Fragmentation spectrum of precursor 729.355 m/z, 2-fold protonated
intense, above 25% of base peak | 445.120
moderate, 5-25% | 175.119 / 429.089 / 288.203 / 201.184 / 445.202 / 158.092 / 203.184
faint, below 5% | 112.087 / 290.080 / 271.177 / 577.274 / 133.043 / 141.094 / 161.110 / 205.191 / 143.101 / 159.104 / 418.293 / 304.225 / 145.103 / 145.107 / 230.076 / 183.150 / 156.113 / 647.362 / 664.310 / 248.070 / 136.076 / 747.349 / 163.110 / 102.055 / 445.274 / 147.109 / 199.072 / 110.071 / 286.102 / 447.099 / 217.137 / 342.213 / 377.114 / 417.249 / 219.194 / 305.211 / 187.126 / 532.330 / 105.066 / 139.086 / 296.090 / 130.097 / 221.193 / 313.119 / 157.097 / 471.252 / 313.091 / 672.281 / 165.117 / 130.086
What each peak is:
  175.119 y(1)
  288.203 y(2)
  158.092 y(1)-NH3
  112.087 imm(R-NH3)
  271.177 y(2)-NH3
  577.274 y(4)
  133.043 imm(C(cam))
  418.293 b(1)
  647.362 b(3)
  664.310 y(5)
  747.349 y(6)-CH4SO
  102.055 imm(E)
  417.249 y(3)
  305.211 cleaved tag
  532.330 b(2)
Ranking:
* (itraq8)-LNDM(ox)SC(cam)ELR (prob. 0.99)
Explained intensity: 25%
Observed mass: 1456.695 Da

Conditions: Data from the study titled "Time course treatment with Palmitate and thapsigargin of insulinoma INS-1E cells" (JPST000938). Sample organism: Rattus rattus. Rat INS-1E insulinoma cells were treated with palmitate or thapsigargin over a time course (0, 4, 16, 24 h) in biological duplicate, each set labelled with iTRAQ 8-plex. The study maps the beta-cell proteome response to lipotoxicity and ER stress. Experimental condition: material: INS-1E insulinoma cells; strain: INS-1E. The sample was digested using trypsin. Instrument and fragmentation method: LTQ Orbitrap Velos, HCD.